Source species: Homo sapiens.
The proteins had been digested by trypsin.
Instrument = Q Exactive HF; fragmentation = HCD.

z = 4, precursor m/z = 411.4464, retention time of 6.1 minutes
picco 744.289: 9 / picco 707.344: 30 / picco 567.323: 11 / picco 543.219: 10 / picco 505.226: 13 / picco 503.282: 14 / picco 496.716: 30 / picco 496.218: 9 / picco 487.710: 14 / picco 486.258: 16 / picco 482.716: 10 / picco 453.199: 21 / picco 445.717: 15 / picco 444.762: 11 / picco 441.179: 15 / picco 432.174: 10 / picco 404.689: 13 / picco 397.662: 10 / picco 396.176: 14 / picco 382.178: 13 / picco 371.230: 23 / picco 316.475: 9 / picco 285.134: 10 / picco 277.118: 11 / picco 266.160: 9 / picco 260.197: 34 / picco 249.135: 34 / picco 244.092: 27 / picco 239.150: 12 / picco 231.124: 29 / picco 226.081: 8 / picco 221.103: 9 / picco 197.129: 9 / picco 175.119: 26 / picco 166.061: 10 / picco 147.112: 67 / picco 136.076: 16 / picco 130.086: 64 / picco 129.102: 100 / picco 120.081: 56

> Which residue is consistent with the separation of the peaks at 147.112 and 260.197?
The two peaks differ by 113.085; this matches leucine or isoleucine (L/I), residue mass 113.084.

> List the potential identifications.
KHFEEHNSMNELK [high]

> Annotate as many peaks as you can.
120.08 Imm-F, 129.10 y1-H2O, 130.09 y1-NH3, 147.11 y1, 226.08 internal-NE-H2O, 244.09 internal-NE, 249.14 b2-NH3, 260.20 y2, 266.16 b2, 277.12 internal-FE, 285.13 internal-HF, 371.23 y3-H2O, 396.18 b6-NH3++, 404.69 b6++, 453.20 b7-NH3++, 486.26 y4-NH3, 496.22 b8-H2O++, 496.72 b8-NH3++, 503.28 y4, 505.23 b8++, 543.22 internal-HFEE

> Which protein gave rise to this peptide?
Nucleolar and spindle-associated protein 1 (NUSAP1, Q9BXS6), residues 208 to 220.

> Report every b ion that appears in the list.
b2, b6 and b8.